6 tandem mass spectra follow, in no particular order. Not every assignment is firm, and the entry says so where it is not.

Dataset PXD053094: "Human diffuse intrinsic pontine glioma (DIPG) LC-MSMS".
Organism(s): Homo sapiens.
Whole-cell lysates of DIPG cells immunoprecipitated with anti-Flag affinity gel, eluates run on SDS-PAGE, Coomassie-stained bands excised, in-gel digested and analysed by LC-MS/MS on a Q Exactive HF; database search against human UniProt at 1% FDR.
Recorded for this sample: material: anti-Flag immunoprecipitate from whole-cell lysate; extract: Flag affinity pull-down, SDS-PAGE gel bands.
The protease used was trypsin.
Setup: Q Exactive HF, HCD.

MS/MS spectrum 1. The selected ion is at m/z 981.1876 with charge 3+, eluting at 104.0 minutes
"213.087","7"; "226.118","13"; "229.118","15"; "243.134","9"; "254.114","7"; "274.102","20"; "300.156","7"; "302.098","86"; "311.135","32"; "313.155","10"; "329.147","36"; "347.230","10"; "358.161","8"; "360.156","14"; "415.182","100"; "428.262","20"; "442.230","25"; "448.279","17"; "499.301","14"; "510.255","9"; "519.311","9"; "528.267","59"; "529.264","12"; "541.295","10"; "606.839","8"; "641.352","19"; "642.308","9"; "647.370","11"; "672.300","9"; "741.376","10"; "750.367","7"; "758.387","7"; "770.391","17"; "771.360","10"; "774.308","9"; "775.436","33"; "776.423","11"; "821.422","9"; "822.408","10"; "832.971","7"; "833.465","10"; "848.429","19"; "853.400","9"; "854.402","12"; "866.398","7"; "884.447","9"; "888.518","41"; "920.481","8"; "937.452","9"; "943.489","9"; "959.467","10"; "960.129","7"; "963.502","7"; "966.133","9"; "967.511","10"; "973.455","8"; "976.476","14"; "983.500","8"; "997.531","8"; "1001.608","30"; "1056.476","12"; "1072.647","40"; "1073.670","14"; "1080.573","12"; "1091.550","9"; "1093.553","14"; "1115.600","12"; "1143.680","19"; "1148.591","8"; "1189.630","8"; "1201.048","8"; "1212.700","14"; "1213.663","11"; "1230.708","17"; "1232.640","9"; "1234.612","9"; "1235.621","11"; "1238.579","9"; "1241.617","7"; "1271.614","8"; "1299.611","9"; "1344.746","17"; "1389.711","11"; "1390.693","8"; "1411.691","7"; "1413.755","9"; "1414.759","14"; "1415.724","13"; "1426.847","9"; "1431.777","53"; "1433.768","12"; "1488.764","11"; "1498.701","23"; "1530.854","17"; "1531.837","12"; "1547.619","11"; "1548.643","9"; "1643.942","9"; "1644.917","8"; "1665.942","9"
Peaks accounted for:
347.230,y3 +TVK
448.279,y4 +T
519.311,y5 +A
647.370,y6 +Q
775.436,y7 +Q
888.518,y8 +I
1001.608,y9 +L
1072.647,y10 +A
1143.680,y11 +A
1230.708,y12 +S
1344.746,y13 +N
1431.777,y14 +S
1530.854,y15 +V
1643.942,y16 +L
302.098,b2 +(cam)-DE
415.182,b3 +L
528.267,b4 +I
641.352,b5 +L
770.391,b6 +E
1056.476,b9 +GND
1411.691,b12 +IEL
1212.700,y12-H2O
1213.663,y12-NH3
1413.755,y14-H2O
1414.759,y14-NH3
510.255,b4-H2O
274.102,a2
229.118,int(DI)
243.134,int(EL)
300.156,int(LEG)
358.161,int(DIE)
Suggested sequence: (cam)-DELILEGNDIELVSNSAALIQQATTVK (0.75); else something unlisted (0.25)

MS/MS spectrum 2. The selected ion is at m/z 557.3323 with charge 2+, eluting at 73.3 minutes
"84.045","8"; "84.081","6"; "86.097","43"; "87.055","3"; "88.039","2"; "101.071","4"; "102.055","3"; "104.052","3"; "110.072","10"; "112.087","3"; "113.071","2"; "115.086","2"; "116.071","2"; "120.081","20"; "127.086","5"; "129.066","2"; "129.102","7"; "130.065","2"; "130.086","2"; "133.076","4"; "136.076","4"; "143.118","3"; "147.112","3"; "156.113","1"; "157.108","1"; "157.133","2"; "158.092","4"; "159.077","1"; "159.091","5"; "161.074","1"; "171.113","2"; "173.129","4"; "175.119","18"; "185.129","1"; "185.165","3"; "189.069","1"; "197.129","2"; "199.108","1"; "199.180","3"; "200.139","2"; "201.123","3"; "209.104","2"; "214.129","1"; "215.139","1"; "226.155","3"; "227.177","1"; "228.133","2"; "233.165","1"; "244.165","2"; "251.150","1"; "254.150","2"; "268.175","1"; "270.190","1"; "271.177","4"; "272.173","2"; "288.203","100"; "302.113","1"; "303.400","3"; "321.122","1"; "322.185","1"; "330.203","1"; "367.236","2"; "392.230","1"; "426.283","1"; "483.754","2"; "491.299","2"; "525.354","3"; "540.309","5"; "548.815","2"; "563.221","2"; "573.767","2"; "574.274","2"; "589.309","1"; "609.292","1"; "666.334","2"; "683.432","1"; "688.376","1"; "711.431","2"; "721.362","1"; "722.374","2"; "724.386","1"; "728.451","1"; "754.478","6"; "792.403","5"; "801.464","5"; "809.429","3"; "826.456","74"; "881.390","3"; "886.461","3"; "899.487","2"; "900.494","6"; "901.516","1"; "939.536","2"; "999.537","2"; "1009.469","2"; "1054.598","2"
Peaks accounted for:
175.119,y1 +R
288.203,y2 +L
589.309,y4 +WD
688.376,y5 +V
801.464,y6 +L
214.129,b1 +(cam)-R
426.283,b3 +VL
525.354,b4 +V
711.431,b5 +W
826.456,b6 +D
939.536,b7 +L
157.108,y1-H2O
158.092,y1-NH3
270.190,y2-H2O
271.177,y2-NH3
392.230,y6-H2O++
809.429,b6-NH3
683.432,a5
548.815,precursor-NH3++
302.113,int(WD)
86.097,imm. L/I
88.039,imm. D
112.087,imm. R-NH3
159.091,imm. W
Suggested sequence: (cam)-RVLVWDLR (0.65); else something unlisted (0.35)

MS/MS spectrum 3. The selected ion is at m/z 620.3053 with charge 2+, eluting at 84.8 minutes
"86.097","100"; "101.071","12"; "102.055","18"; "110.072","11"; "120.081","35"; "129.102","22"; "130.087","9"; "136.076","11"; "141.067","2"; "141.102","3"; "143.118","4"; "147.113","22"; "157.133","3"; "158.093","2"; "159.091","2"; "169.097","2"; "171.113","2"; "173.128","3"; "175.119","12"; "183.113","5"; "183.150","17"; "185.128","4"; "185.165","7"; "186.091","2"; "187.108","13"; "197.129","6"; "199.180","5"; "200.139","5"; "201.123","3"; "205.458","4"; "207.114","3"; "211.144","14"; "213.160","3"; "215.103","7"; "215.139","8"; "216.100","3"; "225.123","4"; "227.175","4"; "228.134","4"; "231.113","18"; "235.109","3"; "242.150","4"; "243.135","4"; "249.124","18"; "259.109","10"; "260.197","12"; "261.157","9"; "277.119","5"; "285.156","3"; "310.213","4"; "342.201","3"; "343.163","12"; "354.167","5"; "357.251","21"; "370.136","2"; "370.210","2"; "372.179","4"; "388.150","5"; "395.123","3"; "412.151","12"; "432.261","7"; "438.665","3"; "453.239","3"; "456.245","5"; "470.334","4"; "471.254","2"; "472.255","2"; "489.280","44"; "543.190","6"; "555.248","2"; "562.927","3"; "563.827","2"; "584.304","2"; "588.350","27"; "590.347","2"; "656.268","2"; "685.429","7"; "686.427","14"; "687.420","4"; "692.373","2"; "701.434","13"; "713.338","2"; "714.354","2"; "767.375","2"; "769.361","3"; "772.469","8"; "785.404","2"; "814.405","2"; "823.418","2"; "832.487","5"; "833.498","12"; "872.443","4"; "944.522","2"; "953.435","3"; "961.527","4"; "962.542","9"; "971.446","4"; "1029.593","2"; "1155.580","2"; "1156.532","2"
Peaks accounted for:
147.113,y1 +K
261.157,y2 +N
412.151,y3 +C(triox)
543.190,y4 +M
769.361,y6 +LL
243.135,b2 +EL
372.179,b3 +E
129.102,y1-H2O
130.087,y1-NH3
395.123,y3-NH3
225.123,b2-H2O
354.167,b3-H2O
453.239,b4-H2O
102.055,a1
215.139,a2
342.201,int(LEV)
86.097,imm. L/I
Suggested sequence: ELEVLLMC(triox)NK (0.75); else something unlisted (0.25)

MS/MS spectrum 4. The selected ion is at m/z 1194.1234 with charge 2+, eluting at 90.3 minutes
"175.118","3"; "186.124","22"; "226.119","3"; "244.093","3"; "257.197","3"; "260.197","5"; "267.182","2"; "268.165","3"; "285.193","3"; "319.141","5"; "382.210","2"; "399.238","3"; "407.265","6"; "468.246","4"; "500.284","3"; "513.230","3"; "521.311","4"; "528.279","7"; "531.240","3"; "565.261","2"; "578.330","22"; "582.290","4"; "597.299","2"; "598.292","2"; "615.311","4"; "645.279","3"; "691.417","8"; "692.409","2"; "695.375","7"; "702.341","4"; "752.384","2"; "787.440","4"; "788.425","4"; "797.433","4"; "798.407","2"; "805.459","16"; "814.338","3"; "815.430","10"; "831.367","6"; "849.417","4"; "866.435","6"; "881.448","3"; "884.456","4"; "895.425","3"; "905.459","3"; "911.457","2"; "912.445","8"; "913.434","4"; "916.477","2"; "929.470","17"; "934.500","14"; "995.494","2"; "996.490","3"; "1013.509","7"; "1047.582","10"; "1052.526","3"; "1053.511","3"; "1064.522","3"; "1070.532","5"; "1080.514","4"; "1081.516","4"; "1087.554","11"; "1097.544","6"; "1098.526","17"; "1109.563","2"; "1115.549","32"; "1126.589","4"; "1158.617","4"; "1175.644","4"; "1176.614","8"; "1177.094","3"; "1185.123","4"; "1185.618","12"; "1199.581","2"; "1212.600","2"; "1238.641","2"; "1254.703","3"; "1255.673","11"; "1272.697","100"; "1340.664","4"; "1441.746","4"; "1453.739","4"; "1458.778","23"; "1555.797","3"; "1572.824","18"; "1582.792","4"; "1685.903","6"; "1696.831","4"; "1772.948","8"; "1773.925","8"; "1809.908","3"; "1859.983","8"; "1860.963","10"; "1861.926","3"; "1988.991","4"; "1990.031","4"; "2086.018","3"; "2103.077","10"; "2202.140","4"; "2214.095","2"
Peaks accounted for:
260.197,y2 +IK
407.265,y3 +F
521.311,y4 +N
578.330,y5 +G
691.417,y6 +I
805.459,y7 +N
934.500,y8 +E
1047.582,y9 +L
1175.644,y10 +Q
1272.697,y11 +P
1458.778,y12 +W
1572.824,y13 +N
1685.903,y14 +L
1772.948,y15 +S
1859.983,y16 +S
1988.991,y17 +E
2103.077,y18 +N
2202.140,y19 +V
186.124,b1 +(cam)-K
285.193,b2 +V
399.238,b3 +N
528.279,b4 +E
615.311,b5 +S
702.341,b6 +S
815.430,b7 +L
929.470,b8 +N
1115.549,b9 +W
1212.600,b10 +P
1340.664,b11 +Q
1453.739,b12 +L
1582.792,b13 +E
1696.831,b14 +N
1809.908,b15 +I
905.459,b15++
1064.522,b18++ +GNF
788.425,y7-NH3
916.477,y8-H2O
1158.617,y10-NH3
1254.703,y11-H2O
1255.673,y11-NH3
1441.746,y12-NH3
1555.797,y13-NH3
2086.018,y18-NH3
267.182,b2-H2O
268.165,b2-NH3
382.210,b3-NH3
597.299,b5-H2O
598.292,b5-NH3
798.407,b7-NH3
911.457,b8-H2O
912.445,b8-NH3
1097.544,b9-H2O
1098.526,b9-NH3
257.197,a2
500.284,a4
1087.554,a9
1185.123,precursor-H2O++
1185.618,precursor-NH3++
226.119,int(PQ)
244.093,int(NE)
319.141,int(GNF)
468.246,int(PQLE)
582.290,int(PQLEN)
695.375,int(PQLENI)
Suggested sequence: (cam)-KVNESSLNWPQLENIGNFIK (0.90)
Precursor mass error: +1.7 ppm
Bond coverage: 18 of 19
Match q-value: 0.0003

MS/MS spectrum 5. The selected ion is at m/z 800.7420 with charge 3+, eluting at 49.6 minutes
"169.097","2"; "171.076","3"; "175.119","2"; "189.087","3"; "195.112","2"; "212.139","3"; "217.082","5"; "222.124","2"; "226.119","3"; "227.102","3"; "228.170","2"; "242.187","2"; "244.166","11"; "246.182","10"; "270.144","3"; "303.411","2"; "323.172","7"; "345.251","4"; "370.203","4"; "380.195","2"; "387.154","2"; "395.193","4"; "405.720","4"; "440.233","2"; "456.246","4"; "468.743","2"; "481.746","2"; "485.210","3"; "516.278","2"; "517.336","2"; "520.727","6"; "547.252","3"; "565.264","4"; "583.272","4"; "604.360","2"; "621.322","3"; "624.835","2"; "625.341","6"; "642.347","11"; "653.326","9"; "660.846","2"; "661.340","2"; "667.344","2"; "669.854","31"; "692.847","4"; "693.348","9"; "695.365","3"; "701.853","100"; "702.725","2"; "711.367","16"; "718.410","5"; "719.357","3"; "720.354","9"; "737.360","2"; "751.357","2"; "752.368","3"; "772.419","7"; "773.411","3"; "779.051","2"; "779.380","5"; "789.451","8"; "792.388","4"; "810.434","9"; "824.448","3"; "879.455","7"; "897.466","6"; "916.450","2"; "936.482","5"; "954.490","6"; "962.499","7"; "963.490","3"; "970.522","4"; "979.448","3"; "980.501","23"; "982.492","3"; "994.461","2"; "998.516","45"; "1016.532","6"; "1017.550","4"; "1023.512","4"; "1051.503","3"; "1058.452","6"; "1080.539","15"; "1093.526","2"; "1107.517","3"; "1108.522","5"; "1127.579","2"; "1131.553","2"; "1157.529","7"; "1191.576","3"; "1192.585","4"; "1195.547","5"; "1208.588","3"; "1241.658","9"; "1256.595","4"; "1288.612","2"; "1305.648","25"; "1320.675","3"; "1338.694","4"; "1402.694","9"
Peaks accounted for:
246.182,y2 +VK
345.251,y3 +V
517.336,y5 +TA
604.360,y6 +S
718.410,y7 +N
789.451,y8 +A
936.482,y9 +M(ox)
468.743,y9++
1023.512,y10 +S
1080.539,y11 +G
1208.588,y12 +Q
1305.648,y13 +P
653.326,y13++
1402.694,y14 +P
701.853,y14++
752.368,y15++ +T
642.347,b6
370.203,b7++ +P
810.434,b8 +A
405.720,b8++
897.466,b9 +S
998.516,b10 +T
1320.675,b13 +PPQ
660.846,b13++
228.170,y2-H2O
772.419,y8-NH3
1016.532,y11-CH4SO
1191.576,y12-NH3
1288.612,y13-NH3
1338.694,y14-CH4SO
669.854,y14-CH4SO++
692.847,y14-H2O++
693.348,y14-NH3++
270.144,b3-H2O
879.455,b9-H2O
440.233,b9-H2O++
980.501,b10-H2O
970.522,a10
169.097,int(PA)
171.076,int(ST-H2O)
189.087,int(ST)
195.112,int(PP)
226.119,int(PQ)
227.102,int(PE)
242.187,int(IK)
323.172,int(PPQ)
380.195,int(PPQG)
395.193,int(PEPA)
583.272,int(PEPAST)
1192.585,y12-NH3 M+1
Suggested sequence: SSIKPEPASTPPQGSM(ox)ANSTAVVK (0.99)
Precursor mass error: +1.6 ppm
Bond coverage: 16 of 23
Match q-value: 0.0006

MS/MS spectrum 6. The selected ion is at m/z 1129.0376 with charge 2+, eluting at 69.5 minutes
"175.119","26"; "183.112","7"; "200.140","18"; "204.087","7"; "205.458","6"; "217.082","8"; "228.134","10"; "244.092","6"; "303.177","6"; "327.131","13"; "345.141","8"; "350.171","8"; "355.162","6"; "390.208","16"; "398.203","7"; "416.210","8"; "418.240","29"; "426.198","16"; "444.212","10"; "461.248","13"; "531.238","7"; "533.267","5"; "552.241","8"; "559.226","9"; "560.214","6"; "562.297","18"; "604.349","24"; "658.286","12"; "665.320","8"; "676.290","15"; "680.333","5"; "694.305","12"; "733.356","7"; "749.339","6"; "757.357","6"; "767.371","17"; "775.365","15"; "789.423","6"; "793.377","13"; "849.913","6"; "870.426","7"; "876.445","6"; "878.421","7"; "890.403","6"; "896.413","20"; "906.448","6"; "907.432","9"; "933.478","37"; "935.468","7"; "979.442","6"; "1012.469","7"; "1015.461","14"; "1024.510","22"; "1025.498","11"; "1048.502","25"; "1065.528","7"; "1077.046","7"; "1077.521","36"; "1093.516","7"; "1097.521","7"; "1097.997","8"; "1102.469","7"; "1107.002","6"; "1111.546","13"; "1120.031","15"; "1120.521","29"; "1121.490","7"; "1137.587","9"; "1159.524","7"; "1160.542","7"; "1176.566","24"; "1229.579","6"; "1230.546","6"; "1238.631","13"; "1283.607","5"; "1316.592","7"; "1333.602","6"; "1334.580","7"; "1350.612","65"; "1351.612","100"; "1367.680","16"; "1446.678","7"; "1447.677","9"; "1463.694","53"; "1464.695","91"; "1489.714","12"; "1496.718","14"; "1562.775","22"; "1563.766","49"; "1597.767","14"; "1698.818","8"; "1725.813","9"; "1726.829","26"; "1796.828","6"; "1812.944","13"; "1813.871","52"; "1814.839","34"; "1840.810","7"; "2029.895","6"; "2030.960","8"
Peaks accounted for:
175.119,y1 +R
303.177,y2 +Q
390.208,y3 +S
461.248,y4 +A
562.297,y5 +T
789.423,y7 +NL
876.445,y8 +S
933.478,y9 +G
1048.502,y10 +D
1176.566,y11 +Q
1350.612,y12 +C(pam)
1463.694,y13 +I
1562.775,y14 +V
1725.813,y15 +Y
244.092,b3 +AGD
345.141,b4 +T
444.212,b5 +V
531.238,b6 +S
694.305,b7 +Y
793.377,b8 +V
906.448,b9 +I
1159.524,y11-NH3
1333.602,y12-NH3
1446.678,y13-NH3
327.131,b4-H2O
426.198,b5-H2O
676.290,b7-H2O
775.365,b8-H2O
1120.031,precursor-NH3++
350.171,int(VSY)
1351.612,y12 M+1
1447.677,y13-NH3 M+1
1464.695,y13 M+1
1563.766,y14 M+1
1726.829,y15 M+1
Suggested sequence: AGDTVSYVIC(pam)QDGSNLTASQR as its M+1 isotope (0.99)
Bond coverage: 17 of 20
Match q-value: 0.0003